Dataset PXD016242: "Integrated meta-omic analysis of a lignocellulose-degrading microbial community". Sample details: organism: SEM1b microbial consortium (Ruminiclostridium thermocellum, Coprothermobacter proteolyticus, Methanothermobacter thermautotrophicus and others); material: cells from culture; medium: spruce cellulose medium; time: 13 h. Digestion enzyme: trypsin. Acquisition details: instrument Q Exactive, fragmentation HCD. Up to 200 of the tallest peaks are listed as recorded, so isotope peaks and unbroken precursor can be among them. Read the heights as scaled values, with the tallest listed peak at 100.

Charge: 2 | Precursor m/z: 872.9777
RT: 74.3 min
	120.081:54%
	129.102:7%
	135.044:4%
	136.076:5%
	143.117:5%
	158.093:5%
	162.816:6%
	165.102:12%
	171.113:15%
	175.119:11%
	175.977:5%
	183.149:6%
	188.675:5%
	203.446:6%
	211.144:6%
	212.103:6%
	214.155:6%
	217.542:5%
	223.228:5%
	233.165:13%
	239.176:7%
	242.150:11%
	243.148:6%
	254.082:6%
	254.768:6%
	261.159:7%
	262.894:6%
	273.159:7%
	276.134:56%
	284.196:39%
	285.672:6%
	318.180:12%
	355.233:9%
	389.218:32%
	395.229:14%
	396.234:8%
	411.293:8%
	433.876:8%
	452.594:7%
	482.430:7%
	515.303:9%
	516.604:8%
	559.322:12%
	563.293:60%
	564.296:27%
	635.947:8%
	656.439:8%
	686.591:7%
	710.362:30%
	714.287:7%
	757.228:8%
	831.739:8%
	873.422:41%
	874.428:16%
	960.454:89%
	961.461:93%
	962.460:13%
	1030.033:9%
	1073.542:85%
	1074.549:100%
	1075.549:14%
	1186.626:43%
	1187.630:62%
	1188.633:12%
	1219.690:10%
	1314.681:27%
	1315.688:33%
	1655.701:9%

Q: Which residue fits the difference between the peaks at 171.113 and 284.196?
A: Measured gap 113.083 versus residue mass 113.084: a match to leucine or isoleucine (L/I).

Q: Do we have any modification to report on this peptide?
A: No, nothing to report.

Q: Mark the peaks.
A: y1 +R at 175.12, y5 at 563.29, y6 +F at 710.36, y8 +SY at 960.45, y9 +L at 1073.54, y10 +L at 1186.63, y11 +Q at 1314.68, b2 +IG at 171.11, b3 +L at 284.20, b5 +FQ at 559.32, y1-NH3 at 158.09, a2 at 143.12, int QL-CO at 214.16, int LF-CO at 233.17, int QL at 242.15, int LF at 261.16, int FQ at 276.13, int GLF at 318.18, int QLL at 355.23, int LFQ at 389.22, Imm-F at 120.08, Imm-Y at 136.08, y5 isotope at 564.30, y8 isotope at 961.46, y8 2nd isotope at 962.46, y9 isotope at 1074.55, y9 2nd isotope at 1075.55, y10 isotope at 1187.63, y10 2nd isotope at 1188.63, y11 isotope at 1315.69

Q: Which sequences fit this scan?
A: IGLFQLLSYFPGFSR (99%)

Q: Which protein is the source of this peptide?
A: Undecaprenyl-diphosphatase (uppP, B5Y9K7, Coprothermobacter proteolyticus), residues 149 to 163.